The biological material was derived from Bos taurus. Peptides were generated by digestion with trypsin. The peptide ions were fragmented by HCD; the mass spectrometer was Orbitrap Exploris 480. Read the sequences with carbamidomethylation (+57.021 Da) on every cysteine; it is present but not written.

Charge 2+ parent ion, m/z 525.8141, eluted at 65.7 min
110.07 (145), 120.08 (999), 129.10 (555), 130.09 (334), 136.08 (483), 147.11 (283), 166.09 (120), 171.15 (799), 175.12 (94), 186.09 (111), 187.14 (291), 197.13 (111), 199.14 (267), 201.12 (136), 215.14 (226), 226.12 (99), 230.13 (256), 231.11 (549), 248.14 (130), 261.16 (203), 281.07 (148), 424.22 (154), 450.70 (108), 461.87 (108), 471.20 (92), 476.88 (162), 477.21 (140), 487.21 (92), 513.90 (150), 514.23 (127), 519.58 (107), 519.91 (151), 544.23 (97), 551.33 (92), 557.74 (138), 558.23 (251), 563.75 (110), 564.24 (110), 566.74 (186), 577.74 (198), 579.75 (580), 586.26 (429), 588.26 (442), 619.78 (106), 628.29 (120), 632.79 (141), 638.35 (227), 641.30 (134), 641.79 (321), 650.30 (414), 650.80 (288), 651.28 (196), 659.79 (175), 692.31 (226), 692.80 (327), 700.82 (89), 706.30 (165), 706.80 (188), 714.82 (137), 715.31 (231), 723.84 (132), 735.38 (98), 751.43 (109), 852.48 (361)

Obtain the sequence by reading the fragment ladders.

The precursor is at m/z 525.8141, its charge is 2+, and its neutral mass is 1049.614 Da.

With water plus a proton (19.018) as the starting point, the y ladder from the C-terminus reads:
y1 147.11: +128.09 = K
y2 261.16: +114.05 = N
y3 424.22: +163.06 = Y
y5 638.35: +214.13 = a gap that may be L/I + T (this step gives no order)
y6 751.43: +113.08 = L/I
y7 852.48: +101.05 = T
How far from the last y ion to MH+? 198.14 = tentatively V + V

Sequence with mass gaps: [198.14]TL[214.13]YNK. L stands for leucine or isoleucine, which have the same mass.

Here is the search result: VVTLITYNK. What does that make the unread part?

VV accounts for the 198.14 gap (calc. 198.137).
IT accounts for the 214.13 gap (calc. 214.132).
Calculated mass 1049.612 Da; observed 1049.614 Da.

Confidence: near certain
Fragment matches: y1-H2O = 129.10, y1-NH3 = 130.09, immonium Y = 136.08, y1 = 147.11, a2 = 171.15, b2 = 199.14, y2 = 261.16, y3 = 424.22, y5 = 638.35, y6 = 751.43, y7 = 852.48